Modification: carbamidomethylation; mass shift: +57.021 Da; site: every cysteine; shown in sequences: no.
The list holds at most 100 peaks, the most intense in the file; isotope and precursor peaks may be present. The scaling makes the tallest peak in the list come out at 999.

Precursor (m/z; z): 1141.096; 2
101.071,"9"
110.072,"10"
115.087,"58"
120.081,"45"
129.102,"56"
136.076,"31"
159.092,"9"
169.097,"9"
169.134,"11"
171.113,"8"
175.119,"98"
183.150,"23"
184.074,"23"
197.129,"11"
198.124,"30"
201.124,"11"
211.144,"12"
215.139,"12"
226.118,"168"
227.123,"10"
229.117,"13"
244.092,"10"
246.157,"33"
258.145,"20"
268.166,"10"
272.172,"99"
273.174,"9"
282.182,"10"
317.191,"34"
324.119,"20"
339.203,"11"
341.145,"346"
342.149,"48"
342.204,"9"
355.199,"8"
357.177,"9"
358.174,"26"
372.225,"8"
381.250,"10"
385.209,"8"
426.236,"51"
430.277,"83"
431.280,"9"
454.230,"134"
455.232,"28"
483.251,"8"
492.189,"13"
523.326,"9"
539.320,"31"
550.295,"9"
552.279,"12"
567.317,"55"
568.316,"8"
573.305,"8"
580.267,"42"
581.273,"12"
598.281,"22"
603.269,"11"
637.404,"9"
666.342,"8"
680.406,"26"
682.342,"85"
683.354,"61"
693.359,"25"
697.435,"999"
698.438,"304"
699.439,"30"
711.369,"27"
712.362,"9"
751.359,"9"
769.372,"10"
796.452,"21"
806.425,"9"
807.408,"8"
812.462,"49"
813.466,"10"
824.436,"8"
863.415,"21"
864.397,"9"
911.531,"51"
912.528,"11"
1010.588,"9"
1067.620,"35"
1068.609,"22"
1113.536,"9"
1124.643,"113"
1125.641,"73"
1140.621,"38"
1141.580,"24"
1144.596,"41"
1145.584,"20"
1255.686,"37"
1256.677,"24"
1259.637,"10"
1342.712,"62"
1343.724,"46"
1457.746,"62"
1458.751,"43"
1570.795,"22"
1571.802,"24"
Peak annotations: 175.119 (y1), 246.157 (y2), 317.191 (y3), 430.277 (y4), 697.435 (y7), 812.462 (y8), 911.531 (y9), 1067.620 (y11), 1124.643 (y12), 1255.686 (y13), 1342.712 (y14), 1457.746 (y15), 258.145 (b3), 355.199 (b4), 483.251 (b5), 598.281 (b6), 711.369 (b7), 680.406 (y7-NH3), 580.267 (b6-H2O), 693.359 (b7-H2O), 171.113 (int GL), 183.150 (int LP-CO), 198.124 (int PQ-CO), 201.124 (int DL-CO), 211.144 (int LP), 226.118 (int PQ), 229.117 (int DL), 244.092 (int QD), 268.166 (int GLP), 339.203 (int LPQ), 341.145 (int PQD), 342.204 (int DLL), 357.177 (int QDL), 381.250 (int PGIL), 454.230 (int LPQD), 523.326 (int PGILAA), 567.317 (int PQDLL), 682.342 (int PQDLLD), 101.071 (imm Q), 227.123 (int PQ M+1), 342.149 (int PQD M+1), 431.280 (y4 M+1), 455.232 (int LPQD M+1), 568.316 (int PQDLL M+1), 581.273 (b6-H2O M+1), 698.438 (y7 M+1), 699.439 (y7 M+2), 813.466 (y8 M+1), 912.528 (y9 M+1), 1125.641 (y12 M+1), 1343.724 (y14 M+1), 1458.751 (y15 M+1)
What it could be:
1) SGLPQDLLDSMGGVVDPGILAAR [0.99]
Modifications: none; Elemental formula: C98H165N27O33S; Calculated monoisotopic mass: 2280.1784 Da; Intensity explained: 77%; Backbone bonds with an ion: 17 of 22; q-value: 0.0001; Measured neutral mass: 2280.177 Da

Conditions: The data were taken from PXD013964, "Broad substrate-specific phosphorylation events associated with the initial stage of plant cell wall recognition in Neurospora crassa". Taxon: Neurospora crassa. Experimental condition: strain: FGSC 2489; genotype: wild type; medium: Vogel's salts, pre-grown on 2% sucrose; treatment: glucomannodextrins; dose: 2 mM; time: 2 minute. enzyme=trypsin. What were the spectra measured on? Q Exactive.